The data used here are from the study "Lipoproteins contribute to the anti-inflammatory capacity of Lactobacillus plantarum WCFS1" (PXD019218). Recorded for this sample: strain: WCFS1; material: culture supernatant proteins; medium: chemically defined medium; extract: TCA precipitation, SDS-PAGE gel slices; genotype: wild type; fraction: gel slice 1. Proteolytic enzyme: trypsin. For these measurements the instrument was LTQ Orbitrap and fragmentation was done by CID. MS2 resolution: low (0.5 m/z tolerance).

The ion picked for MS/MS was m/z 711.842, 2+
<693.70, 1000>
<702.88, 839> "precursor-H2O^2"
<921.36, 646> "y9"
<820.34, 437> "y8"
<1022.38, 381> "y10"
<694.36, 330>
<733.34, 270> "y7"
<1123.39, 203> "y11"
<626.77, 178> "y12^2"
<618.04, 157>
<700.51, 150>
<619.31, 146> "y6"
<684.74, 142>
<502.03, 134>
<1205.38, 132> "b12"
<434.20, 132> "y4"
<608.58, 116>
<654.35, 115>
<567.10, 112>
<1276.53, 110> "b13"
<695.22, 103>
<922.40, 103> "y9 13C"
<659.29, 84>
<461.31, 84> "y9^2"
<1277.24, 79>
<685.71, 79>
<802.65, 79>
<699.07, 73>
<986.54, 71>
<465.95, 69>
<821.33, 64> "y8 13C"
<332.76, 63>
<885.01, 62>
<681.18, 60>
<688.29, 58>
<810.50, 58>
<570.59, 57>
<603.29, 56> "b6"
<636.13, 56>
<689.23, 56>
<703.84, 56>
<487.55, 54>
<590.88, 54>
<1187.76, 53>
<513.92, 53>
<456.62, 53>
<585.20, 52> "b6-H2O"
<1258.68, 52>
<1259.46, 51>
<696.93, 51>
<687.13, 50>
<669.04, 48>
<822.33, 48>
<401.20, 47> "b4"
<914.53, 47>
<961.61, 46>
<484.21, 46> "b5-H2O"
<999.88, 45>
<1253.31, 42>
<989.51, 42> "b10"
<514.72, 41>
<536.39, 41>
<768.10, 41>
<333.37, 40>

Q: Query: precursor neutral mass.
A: The expression (m/z − 1.00728) × 2 evaluates to 1421.669 Da.

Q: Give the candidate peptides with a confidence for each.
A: VAETTTSNNATDAK
Assignment confidence: 99%

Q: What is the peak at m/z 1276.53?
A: At m/z 1276.53 the ion is b13, which denotes the first 13 residues (VAETTTSNNATDA), charge 1+.

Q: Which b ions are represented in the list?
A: b4, b6, b10, b12 and b13.

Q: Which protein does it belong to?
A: Cystine ABC transporter, substrate binding protein (lp_3209, F9UTB5), residues 151 to 164.